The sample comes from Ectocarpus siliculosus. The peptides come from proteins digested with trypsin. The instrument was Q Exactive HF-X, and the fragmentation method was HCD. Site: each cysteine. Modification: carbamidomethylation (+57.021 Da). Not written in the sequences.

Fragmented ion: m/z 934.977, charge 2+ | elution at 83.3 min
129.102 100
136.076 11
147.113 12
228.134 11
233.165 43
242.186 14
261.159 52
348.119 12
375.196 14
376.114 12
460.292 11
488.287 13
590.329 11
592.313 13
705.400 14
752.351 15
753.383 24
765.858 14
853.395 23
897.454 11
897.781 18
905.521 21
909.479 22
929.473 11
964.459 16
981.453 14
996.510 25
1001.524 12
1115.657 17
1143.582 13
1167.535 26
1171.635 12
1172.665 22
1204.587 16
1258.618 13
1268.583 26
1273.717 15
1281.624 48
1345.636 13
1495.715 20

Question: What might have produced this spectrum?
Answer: IFLGGLTWQTTEDM[Oxidation]LK - 99%

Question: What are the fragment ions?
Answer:
  129.102 y1-H2O
  147.113 y1
  228.134 LGG internal
  233.165 a2
  242.186 y2-H2O
  261.159 b2
  460.292 a5
  488.287 b5
  752.351 y6
  853.395 y7
  981.453 y8
  1167.535 y9
  1204.587 y10-CH4SO
  1268.583 y10
  1495.715 y13

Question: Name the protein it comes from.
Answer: RNA-binding protein, putative (Esi_0208_0011, D7FQT7), residues 63 to 78.